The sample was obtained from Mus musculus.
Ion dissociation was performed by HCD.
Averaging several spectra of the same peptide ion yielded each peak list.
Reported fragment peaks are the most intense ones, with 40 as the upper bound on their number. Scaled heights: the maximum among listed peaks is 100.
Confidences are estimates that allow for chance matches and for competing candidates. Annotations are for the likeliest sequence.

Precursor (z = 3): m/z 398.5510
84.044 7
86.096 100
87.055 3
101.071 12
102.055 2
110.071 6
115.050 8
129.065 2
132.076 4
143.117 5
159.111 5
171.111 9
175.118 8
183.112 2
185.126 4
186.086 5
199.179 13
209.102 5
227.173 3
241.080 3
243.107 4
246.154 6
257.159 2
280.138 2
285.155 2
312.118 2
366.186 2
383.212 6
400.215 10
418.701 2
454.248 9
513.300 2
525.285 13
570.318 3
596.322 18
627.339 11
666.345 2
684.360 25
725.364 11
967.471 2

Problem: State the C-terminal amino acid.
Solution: Arginine (R).

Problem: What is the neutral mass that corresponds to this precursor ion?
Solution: (m/z − 1.00728) × 3 = 1192.631 Da.

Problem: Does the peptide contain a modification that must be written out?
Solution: No modifications to list.

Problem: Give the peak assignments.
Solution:
175.118 → y1 +R
246.154 → y2 +A
383.212 → y3 +H
454.248 → y4 +A
525.285 → y5 +A
596.322 → y6 +A
725.364 → y7 +E
967.471 → y10 +GGQ
227.173 → b2 +IL
366.186 → y3-NH3
418.701 → y8-NH3^2+
199.179 → a2
87.055 → internal GG-CO
115.050 → internal GG
143.117 → internal LG-CO
171.111 → internal LG
186.086 → internal GQ
209.102 → internal AH
243.107 → internal GGQ
280.138 → internal AAH
84.044 → imm. E-H2O
86.096 → imm. L/I
101.071 → imm. Q
102.055 → imm. E
110.071 → imm. H

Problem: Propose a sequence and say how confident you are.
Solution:
1) ILGGQEAAAHAR	firm

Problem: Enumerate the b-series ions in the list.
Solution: b2.